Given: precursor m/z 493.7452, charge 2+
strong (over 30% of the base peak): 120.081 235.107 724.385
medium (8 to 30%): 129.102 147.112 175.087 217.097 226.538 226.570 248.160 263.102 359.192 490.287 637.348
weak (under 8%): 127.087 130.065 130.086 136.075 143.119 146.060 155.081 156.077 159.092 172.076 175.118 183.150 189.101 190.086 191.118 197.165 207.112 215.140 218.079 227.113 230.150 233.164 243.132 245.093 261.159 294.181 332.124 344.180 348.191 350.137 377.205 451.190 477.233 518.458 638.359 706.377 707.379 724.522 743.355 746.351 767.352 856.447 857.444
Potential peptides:
1. DFSFLETK	near certain
PTMs: none
Theoretical neutral mass: 985.4757 Da
Precursor mass error: +0.2 ppm
Bonds covered: 6 of 7
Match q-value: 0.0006
Source protein: Redox-sensing transcriptional repressor Rex (rex, A0ABX5QQC0)
Residues: 57-64
Assigned peaks: a2 (235.107) | imm(F) (120.081) | y6 (724.385) | y1-H2O (129.102) | y2 (248.160) | y1 (147.112) | y3-H2O (359.192) | b2 (263.102) | y4 (490.287) | y5 (637.348) | y3 (377.205) | internal LE (243.132) | y1-NH3 (130.086) | internal SFL (348.191) | y2-H2O (230.150) | b3-H2O (332.124) | internal SFLE (477.233) | internal FL-CO (233.164) | b2-H2O (245.093) | internal FL (261.159) | internal LE-CO (215.140) | y6-H2O (706.377) | internal LET (344.180) | b3 (350.137)

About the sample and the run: The sample was obtained from Fervidobacterium changbaicum. The sample: strain: CBS-1; genome: CP026721. Enzymatic digestion was performed using trypsin. The peptides were measured on Orbitrap Exploris 480.